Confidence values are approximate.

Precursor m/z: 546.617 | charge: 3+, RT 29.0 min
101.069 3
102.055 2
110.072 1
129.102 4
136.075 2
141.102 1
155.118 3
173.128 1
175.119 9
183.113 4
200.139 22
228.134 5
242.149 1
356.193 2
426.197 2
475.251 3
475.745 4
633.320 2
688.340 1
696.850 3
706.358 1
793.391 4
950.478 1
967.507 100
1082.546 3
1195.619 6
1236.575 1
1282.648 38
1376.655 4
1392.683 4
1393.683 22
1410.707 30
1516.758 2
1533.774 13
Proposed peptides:
  NLQSLDPSHRISDR: 90%
Modifications: none | Chemical formula: C67H112N24O24 | Monoisotopic mass: 1636.8281 Da | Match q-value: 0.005 | Species: Mus musculus | Neutral mass: 1636.829 Da
Peak annotations: [(967.507, "y8"), (1282.648, "y11"), (1410.707, "y12"), (200.139, "a2"), (1393.683, "y12-17"), (175.119, "y1"), (1195.619, "y10"), (228.134, "b2"), (475.745, "y8-17^2"), (475.251, "y8-18^2"), (696.850, "y12-18^2"), (356.193, "b3"), (426.197, "b4-17"), (633.320, "y11-17^2"), (110.072, "immonium H"), (950.478, "y8-17"), (242.149, "internal LQ")]

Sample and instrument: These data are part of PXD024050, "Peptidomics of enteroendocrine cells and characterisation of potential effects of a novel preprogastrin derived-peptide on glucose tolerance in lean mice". The sample was obtained from Mus musculus. The peptides were analyzed without enzymatic digestion. The instrument used was Q Exactive.